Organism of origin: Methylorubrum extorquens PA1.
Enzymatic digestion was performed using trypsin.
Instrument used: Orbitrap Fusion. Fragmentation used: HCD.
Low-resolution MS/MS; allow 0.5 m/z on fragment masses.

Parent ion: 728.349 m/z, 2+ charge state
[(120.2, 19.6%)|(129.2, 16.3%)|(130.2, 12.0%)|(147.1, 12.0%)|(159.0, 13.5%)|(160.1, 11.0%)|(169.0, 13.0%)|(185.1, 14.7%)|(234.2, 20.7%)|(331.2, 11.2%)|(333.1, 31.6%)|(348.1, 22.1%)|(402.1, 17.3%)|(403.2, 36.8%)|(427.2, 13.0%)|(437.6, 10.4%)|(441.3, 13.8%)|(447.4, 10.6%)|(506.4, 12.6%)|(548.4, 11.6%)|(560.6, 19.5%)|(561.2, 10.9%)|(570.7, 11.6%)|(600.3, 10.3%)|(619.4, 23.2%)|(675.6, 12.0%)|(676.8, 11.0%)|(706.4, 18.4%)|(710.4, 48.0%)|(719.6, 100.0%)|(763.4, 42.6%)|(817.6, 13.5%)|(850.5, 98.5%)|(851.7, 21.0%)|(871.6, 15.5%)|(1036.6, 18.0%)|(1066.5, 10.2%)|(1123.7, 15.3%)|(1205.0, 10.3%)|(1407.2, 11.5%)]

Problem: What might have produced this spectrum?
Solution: QGFSWSGSATVNSK
Confidence: confident, 99%

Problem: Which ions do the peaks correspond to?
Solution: y1 at 147.1 | y2 at 234.2 | y3 at 348.1 | y4 at 447.4 | y5 at 548.4 | y6 at 619.4 | y7 at 706.4 | y8 at 763.4 | y9 at 850.5 | y10 at 1036.6 | y11 at 1123.7 | b3 at 333.1 | y1-H2O at 129.2 | y3-NH3 at 331.2 | b2-NH3 at 169.0 | b4-H2O at 402.1 | b4-NH3 at 403.2 | p-H2O++ at 719.6 | imm. F at 120.2 | imm. W at 159.0 | y9 isotope at 851.7

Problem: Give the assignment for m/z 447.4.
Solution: Identity of m/z 447.4: y4 - the last 4 residues (VNSK), charge 1+.